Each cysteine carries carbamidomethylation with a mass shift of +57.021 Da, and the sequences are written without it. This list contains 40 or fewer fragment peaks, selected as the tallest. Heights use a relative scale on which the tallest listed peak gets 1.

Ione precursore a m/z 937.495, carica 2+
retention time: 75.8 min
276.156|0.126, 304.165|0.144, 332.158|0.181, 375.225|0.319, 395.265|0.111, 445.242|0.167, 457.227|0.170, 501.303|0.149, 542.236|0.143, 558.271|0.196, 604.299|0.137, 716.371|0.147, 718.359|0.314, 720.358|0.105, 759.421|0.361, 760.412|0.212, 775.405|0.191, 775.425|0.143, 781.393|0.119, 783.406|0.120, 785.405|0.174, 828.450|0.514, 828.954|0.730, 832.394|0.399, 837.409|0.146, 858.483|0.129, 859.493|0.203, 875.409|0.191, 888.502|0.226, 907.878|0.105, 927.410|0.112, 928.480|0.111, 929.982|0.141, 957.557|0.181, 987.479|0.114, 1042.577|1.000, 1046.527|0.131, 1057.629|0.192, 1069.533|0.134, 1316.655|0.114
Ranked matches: {"W[Dioxidation]LLLCNPGLADTIVEK": "highly likely"}
Mods: dioxidation on W1; Formula: C84H136N20O26S; Share of listed intensity explained: 52%; Taxon: Homo sapiens; Neutral mass: 1872.975 Da
Matched peaks: 1042.58: y10, 828.95: y15^2 M+1, 828.45: y15^2, 832.39: b6, 375.23: y3, 718.36: b5, 888.50: y8, 332.16: b2, 445.24: b3, 304.17: a2, 775.43: y7, 276.16: y2, 1316.66: y12, 928.48: parent-18^2

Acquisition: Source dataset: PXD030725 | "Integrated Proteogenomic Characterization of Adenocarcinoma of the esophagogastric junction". Organism of origin: Homo sapiens. Proteomic and phosphoproteomic profiling of esophagogastric junction adenocarcinoma tumors and paired normal adjacent tissues from patients. The design supports tumor versus normal adjacent tissue comparisons and comparison of proteomic subtypes among tumors. Sample conditions: material: esophagogastric junction tissue. Peptides were produced with trypsin as the protease. The experiment used autoflex as its mass spectrometer.